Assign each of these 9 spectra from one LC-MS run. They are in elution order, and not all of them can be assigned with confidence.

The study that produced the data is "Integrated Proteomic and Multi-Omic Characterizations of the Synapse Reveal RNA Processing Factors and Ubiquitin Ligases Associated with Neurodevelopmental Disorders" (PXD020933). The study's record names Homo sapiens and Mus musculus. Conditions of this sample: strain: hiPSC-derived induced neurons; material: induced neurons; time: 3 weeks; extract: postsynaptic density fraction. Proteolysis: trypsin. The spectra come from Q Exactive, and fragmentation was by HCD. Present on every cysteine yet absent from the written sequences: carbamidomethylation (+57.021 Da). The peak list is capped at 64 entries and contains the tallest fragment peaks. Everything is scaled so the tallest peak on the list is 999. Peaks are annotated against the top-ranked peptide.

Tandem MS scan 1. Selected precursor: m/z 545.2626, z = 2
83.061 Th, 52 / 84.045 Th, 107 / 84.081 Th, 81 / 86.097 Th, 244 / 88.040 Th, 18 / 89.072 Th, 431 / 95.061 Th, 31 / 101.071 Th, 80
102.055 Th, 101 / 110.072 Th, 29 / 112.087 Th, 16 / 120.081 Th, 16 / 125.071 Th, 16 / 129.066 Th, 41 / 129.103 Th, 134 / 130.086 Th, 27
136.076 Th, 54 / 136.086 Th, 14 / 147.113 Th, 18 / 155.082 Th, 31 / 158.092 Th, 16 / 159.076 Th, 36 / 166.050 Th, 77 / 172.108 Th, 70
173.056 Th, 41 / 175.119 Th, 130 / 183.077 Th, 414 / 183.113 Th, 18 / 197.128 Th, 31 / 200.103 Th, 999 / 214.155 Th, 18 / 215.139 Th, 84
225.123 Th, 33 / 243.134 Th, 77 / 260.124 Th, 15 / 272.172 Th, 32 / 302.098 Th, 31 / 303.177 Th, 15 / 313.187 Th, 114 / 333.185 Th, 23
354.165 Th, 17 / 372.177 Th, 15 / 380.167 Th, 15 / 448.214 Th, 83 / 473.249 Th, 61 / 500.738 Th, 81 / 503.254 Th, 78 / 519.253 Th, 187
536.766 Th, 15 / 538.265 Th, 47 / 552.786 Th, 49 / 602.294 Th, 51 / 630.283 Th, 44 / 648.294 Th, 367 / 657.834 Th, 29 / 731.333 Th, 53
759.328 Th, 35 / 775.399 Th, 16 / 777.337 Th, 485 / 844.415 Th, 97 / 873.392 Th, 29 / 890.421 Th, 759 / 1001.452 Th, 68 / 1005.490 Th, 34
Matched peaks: 175.119 = y1; 333.185 = y3; 448.214 = y4; 519.253 = y5; 648.294 = y6; 777.337 = y7; 890.421 = y8; 200.103 = b2; 313.187 = b3; 158.092 = y1-NH3; 630.283 = y6-H2O; 759.328 = y7-H2O; 380.167 = y7-H2O++; 873.392 = y8-NH3; 1001.452 = y9-NH3; 500.738 = y9-H2O++; 183.077 = b2-NH3; 172.108 = a2; 159.076 = internal SA; 215.139 = internal LE-CO; 225.123 = internal LE-H2O; 243.134 = internal LE; 354.165 = internal LEE-H2O; 372.177 = internal LEE; 84.045 = Imm-E-H2O; 86.097 = Imm-L/I; 101.071 = Imm-Q; 102.055 = Imm-E; 112.087 = Imm-R-NH3
Proposed peptide: AQLEEAS(fo)SAR 80%; else AQLEEASS(fo)AR 10%
Localization is not certain.

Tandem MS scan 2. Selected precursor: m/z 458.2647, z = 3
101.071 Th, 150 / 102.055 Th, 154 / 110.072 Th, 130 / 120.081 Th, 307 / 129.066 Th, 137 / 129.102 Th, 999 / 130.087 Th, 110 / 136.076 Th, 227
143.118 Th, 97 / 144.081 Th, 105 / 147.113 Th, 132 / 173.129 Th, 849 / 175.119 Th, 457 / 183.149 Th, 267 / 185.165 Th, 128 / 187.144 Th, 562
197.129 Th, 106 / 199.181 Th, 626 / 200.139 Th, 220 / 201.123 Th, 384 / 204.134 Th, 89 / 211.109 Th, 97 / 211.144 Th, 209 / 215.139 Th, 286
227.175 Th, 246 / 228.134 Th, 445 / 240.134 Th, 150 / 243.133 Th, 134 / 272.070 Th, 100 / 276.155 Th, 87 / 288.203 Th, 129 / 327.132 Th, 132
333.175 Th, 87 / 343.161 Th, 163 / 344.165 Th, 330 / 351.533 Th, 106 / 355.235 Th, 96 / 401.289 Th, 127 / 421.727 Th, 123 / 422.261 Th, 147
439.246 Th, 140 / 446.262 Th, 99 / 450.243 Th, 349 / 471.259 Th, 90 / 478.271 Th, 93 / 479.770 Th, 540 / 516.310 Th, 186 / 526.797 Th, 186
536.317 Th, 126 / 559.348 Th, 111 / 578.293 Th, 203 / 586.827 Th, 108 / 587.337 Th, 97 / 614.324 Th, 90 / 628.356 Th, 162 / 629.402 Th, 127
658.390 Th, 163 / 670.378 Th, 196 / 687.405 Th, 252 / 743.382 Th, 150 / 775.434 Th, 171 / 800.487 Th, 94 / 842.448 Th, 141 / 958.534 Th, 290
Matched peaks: 175.119 = y1; 288.203 = y2; 401.289 = y3; 658.390 = y5; 422.261 = y7++; 958.534 = y8; 479.770 = y8++; 536.317 = y9++; 201.123 = b2; 471.259 = y8-NH3++; 173.129 = a2; 355.235 = internal QLL; 101.071 = Imm-Q; 102.055 = Imm-E
Proposed peptide: SLTIN(deam)GKEQLLR 99%
Formula: C59H105N17O20; Monoisotopic mass: 1371.7722 Da; Order not shown by the fragments: S1-L2, G6-K7, E8-Q9

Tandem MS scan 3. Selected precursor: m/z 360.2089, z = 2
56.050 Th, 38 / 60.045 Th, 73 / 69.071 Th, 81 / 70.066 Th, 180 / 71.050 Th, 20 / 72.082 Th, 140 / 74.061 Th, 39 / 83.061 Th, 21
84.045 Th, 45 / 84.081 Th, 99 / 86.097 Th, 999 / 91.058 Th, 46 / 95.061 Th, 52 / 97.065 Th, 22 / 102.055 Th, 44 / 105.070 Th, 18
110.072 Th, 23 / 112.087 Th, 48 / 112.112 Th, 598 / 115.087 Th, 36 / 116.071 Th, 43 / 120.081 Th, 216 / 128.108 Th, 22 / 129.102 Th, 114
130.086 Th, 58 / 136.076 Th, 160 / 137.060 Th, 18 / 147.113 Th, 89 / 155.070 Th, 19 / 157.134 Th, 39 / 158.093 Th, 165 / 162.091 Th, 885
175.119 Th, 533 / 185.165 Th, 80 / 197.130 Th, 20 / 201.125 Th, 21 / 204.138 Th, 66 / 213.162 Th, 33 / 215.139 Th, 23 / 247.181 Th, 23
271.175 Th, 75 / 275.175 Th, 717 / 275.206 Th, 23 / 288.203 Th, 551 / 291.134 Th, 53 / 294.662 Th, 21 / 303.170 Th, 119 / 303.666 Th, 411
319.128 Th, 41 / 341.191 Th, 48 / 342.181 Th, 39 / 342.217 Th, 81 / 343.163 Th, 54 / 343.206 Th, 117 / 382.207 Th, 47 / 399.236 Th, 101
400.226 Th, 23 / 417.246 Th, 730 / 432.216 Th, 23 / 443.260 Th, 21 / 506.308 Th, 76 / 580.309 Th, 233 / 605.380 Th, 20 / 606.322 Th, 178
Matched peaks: 147.113 = y1; 204.138 = y2; 275.175 = y3; 84.045 = b1; 197.130 = b2; 129.102 = y1-H2O; 130.086 = y1-NH3; 56.050 = a1; 74.061 = Imm-T; 84.081 = Imm-K-NH3; 86.097 = Imm-L/I; 120.081 = Imm-F
Proposed peptide: (+26)-GIFTAGK 25%

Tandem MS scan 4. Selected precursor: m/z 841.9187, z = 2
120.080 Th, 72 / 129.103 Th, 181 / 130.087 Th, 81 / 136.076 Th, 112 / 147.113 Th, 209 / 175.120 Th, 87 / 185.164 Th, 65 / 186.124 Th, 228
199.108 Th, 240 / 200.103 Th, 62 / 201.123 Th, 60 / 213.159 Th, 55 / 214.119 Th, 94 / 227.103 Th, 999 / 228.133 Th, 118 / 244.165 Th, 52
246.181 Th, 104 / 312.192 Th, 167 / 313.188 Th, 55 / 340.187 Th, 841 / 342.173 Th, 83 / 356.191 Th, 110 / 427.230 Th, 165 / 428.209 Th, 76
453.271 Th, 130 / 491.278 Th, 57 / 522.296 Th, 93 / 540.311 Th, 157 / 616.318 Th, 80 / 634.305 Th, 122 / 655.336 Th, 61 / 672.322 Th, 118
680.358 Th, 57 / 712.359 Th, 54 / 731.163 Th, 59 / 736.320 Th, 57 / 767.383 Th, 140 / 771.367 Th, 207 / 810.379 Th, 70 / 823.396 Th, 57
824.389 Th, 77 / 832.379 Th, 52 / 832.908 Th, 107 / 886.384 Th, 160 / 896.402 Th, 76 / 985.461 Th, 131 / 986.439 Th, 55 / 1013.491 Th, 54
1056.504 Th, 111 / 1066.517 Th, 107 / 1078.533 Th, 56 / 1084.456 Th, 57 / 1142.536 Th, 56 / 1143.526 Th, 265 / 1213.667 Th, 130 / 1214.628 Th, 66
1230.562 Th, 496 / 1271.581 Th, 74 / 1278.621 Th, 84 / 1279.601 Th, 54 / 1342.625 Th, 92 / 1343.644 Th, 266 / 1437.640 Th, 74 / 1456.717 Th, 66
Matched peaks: 147.113 = y1; 246.181 = y2; 634.305 = y6; 771.367 = y7; 886.384 = y8; 985.461 = y9; 1056.504 = y10; 1143.526 = y11; 1230.562 = y12; 1343.644 = y13; 672.322 = y13++; 1456.717 = y14; 227.103 = b2; 340.187 = b3; 453.271 = b4; 1437.640 = b14; 129.103 = y1-H2O; 130.087 = y1-NH3; 522.296 = b5-H2O; 680.358 = b7-H2O; 199.108 = a2; 312.192 = a3; 832.908 = parent-H2O++; 201.123 = internal LS
Proposed peptide: (+26)-EALLSSAVDHGSDEVK 90%
Monoisotopic mass: 1681.8159 Da; Order not shown by the fragments: E1-A2, G11-E14

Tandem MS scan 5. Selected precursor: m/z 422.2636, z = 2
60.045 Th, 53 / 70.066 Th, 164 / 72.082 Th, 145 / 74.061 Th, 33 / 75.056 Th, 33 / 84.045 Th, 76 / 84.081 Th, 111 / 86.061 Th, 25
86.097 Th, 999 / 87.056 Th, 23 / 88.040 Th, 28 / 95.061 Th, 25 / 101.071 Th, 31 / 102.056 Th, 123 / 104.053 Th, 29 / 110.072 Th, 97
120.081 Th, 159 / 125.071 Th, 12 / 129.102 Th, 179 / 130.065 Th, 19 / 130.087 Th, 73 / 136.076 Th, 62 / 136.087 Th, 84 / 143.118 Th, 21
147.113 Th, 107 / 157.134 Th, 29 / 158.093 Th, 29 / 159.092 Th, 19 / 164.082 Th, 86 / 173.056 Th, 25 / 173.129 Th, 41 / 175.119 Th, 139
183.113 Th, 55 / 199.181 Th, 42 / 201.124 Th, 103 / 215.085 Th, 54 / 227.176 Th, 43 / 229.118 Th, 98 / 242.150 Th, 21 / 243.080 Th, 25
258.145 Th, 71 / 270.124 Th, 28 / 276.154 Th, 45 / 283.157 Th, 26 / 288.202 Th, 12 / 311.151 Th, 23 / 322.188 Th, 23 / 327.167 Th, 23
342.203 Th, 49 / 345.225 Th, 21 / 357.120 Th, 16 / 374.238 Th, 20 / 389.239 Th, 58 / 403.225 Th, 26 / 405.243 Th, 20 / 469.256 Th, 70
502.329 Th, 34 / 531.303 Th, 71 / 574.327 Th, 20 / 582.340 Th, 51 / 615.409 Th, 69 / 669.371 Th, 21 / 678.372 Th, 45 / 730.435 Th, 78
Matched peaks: 147.113 = y1; 276.154 = y2; 389.239 = y3; 502.329 = y4; 615.409 = y5; 730.435 = y6; 229.118 = b2; 342.203 = b3; 129.102 = y1-H2O; 130.087 = y1-NH3; 258.145 = y2-H2O; 201.124 = a2; 199.181 = internal LL-CO; 227.176 = internal LL; 84.045 = Imm-E-H2O; 84.081 = Imm-K-NH3; 86.097 = Imm-L/I; 88.040 = Imm-D; 102.056 = Imm-E
Proposed peptide: LDLLLEK 90%
Formula: C39H70N8O12; Monoisotopic mass: 842.5113 Da; Order not shown by the fragments: none

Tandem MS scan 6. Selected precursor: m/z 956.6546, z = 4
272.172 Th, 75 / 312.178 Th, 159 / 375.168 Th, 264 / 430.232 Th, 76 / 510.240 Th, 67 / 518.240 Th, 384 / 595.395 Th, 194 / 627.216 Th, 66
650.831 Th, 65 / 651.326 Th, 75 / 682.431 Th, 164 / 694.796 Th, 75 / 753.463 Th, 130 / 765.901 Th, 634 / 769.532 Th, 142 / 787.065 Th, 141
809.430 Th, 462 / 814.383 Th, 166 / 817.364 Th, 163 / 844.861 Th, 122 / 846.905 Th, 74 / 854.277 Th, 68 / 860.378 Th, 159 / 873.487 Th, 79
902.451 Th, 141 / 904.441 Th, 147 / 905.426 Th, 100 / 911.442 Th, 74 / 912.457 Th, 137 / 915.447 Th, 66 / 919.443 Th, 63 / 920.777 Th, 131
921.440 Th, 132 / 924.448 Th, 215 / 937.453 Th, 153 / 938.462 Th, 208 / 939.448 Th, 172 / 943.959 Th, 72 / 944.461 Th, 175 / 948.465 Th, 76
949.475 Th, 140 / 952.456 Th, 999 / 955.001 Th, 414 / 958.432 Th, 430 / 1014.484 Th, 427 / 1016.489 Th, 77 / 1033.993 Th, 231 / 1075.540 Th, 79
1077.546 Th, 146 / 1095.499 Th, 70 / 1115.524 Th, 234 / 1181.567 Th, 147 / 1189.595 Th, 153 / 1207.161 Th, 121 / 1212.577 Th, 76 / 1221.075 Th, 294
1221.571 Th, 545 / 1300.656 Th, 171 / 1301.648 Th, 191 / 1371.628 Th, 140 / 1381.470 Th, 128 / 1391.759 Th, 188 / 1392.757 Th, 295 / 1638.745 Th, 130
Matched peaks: 312.178 = y2; 809.430 = y7; 1300.656 = y11; 650.831 = y11++; 846.905 = y15++; 952.456 = y17++; 1033.993 = y18++; 1115.524 = y19++; 1221.075 = y21++; 814.383 = y21+++; 1381.470 = b13; 375.168 = internal PNY; 1221.571 = y21++ 13C
Proposed peptide: DGPMCMM(ox)DNQGGAPNYYPNSFSAPEHQPSALEHR at M+2 20%; else DGPMCM(ox)MDNQGGAPNYYPNSFSAPEHQPSALEHR at M+2 20%; else DGPM(ox)CMMDNQGGAPNYYPNSFSAPEHQPSALEHR at M+2 15%
Localization is not certain.

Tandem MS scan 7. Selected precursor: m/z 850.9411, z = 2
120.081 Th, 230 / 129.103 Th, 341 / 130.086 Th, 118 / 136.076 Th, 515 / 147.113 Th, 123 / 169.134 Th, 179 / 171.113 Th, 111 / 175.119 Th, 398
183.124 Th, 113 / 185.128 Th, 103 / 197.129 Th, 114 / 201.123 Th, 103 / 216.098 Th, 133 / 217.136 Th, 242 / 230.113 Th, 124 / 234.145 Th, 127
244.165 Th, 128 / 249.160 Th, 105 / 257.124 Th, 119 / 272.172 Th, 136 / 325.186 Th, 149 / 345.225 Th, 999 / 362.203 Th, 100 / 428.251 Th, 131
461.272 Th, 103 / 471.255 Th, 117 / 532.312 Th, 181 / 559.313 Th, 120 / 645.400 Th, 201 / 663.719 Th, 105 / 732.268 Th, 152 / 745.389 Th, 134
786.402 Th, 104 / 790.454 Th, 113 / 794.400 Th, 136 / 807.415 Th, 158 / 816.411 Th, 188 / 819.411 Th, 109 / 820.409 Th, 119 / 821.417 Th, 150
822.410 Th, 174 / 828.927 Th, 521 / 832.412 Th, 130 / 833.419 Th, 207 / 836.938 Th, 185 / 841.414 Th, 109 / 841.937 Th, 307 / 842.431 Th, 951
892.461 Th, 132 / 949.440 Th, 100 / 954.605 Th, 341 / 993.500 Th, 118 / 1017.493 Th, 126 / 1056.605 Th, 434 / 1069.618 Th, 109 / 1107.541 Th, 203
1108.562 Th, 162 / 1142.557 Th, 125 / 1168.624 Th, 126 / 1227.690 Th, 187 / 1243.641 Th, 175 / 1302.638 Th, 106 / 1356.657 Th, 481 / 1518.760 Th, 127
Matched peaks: 175.119 = y1; 345.225 = y3; 949.440 = y8; 1518.760 = y13; 183.124 = b1; 1142.557 = b9; 1356.657 = b11; 841.937 = parent-H2O++; 842.431 = parent-NH3++
Proposed peptide: (+26)-RQIQSLTCEVDGLR 35%

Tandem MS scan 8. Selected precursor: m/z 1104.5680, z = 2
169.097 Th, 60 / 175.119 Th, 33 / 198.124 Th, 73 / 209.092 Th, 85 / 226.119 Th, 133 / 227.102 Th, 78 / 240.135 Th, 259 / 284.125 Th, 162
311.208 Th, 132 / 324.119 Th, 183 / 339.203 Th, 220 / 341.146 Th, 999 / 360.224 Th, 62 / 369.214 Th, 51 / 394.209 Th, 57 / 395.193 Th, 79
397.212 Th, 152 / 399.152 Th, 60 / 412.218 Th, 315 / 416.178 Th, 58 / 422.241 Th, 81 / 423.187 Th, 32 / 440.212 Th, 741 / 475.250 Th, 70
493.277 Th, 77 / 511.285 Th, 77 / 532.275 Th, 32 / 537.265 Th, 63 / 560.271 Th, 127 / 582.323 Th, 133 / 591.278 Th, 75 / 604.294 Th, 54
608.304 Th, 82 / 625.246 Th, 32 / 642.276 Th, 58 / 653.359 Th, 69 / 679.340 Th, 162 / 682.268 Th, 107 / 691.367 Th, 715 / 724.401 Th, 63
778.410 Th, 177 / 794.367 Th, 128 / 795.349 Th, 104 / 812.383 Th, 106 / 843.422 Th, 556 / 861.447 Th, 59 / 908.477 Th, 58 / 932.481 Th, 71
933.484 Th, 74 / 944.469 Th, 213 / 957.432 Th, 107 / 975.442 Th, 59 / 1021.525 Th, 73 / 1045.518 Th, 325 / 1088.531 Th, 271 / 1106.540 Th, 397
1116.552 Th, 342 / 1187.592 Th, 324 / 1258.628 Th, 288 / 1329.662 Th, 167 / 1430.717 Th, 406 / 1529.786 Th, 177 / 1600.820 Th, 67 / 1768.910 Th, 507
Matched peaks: 360.224 = y4; 475.250 = y5; 604.294 = y6; 843.422 = y9; 944.469 = y10; 1045.518 = y11; 1116.552 = y12; 1187.592 = y13; 1258.628 = y14; 1329.662 = y15; 1430.717 = y16; 1529.786 = y17; 1600.820 = y18; 1768.910 = y20; 226.119 = b2; 341.146 = b3; 440.212 = b4; 537.265 = b5; 608.304 = b6; 679.340 = b7; 778.410 = b8; 1021.525 = b11; 209.092 = b2-NH3; 324.119 = b3-NH3; 423.187 = b4-NH3; 591.278 = b6-NH3; 861.447 = b9-H2O; 932.481 = b10-H2O; 198.124 = a2; 412.218 = a4; 169.097 = internal PA; 240.135 = internal PAA; 339.203 = internal VPAA; 511.285 = internal PAAVTA; 933.484 = b10-H2O 13C
Proposed peptide: (+26)-QADVPAAVTAAAATTPAAEDAAAK 90%
Monoisotopic mass: 2207.1070 Da; Order not shown by the fragments: Q1-A2, P16-A18, A21-K24

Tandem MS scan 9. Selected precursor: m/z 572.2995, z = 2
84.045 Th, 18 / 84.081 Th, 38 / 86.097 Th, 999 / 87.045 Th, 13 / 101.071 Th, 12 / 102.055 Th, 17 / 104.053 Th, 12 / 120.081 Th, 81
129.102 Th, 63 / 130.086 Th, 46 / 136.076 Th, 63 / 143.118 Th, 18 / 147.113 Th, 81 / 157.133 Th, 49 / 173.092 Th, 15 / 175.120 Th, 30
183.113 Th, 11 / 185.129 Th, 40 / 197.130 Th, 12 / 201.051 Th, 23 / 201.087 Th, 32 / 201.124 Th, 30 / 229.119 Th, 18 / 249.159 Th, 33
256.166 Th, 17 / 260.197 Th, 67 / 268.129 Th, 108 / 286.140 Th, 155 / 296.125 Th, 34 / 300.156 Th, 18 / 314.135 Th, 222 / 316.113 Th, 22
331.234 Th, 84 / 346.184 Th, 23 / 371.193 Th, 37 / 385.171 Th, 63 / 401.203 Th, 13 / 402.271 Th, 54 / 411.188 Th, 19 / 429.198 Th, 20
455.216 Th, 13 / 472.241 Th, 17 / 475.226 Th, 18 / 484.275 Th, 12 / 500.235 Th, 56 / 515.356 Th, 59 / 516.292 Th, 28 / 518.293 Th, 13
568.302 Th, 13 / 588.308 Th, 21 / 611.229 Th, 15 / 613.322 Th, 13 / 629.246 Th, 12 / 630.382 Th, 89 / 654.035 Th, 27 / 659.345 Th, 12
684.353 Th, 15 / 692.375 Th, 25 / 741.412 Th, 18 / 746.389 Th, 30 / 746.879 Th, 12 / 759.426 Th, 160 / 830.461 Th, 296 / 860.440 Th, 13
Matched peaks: 147.113 = y1; 260.197 = y2; 331.234 = y3; 402.271 = y4; 515.356 = y5; 630.382 = y6; 759.426 = y7; 830.461 = y8; 201.051 = b2; 314.135 = b3; 385.171 = b4; 629.246 = b6; 129.102 = y1-H2O; 130.086 = y1-NH3; 741.412 = y7-H2O; 296.125 = b3-H2O; 611.229 = b6-H2O; 286.140 = a3; 157.133 = internal LA-CO; 173.092 = internal AE-CO; 185.129 = internal LA; 201.087 = internal AE; 201.124 = internal DL-CO; 229.119 = internal DL; 256.166 = internal LAA; 300.156 = internal DLA; 316.113 = internal AED; 371.193 = internal GLAE; 429.198 = internal LAED; 84.045 = Imm-E-H2O; 84.081 = Imm-K-NH3; 86.097 = Imm-L/I; 102.055 = Imm-E
Proposed peptide: (fo)-DGLAEDLAALK 85%
Formula: C49H82N12O19; Monoisotopic mass: 1142.5819 Da; Order not shown by the fragments: D1-G2